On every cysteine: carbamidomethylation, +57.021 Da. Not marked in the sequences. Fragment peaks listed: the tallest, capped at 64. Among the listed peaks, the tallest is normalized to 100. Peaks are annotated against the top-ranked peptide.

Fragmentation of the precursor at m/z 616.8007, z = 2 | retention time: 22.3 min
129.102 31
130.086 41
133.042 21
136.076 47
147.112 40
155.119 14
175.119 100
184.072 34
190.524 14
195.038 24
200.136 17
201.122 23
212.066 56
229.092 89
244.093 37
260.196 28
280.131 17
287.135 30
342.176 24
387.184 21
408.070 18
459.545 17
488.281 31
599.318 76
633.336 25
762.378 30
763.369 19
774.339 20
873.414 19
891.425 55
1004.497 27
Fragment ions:
m/z 147.112: y1
m/z 260.196: y2
m/z 633.336: y5
m/z 762.378: y6
m/z 891.425: y7
m/z 1004.497: y8
m/z 229.092: b2
m/z 342.176: b3
m/z 129.102: y1-18
m/z 130.086: y1-17
m/z 873.414: y7-18
m/z 212.066: b2-17
m/z 244.093: internal EN
m/z 133.042: Imm-C(cam)
Match: NNLEENCVIK
P(correct): 99%
Lower-ranked matches: none
PTMs: only the fixed ones
Elemental formula: C50H85N15O19S
Bonds covered: 6 of 9
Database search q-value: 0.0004
Neutral mass: 1231.587 Da
Order taken from the database: N6-V8

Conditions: Experimental condition: organism: Plasmodium falciparum. The enzyme used for digestion was trypsin. For these spectra the fragmentation method was HCD.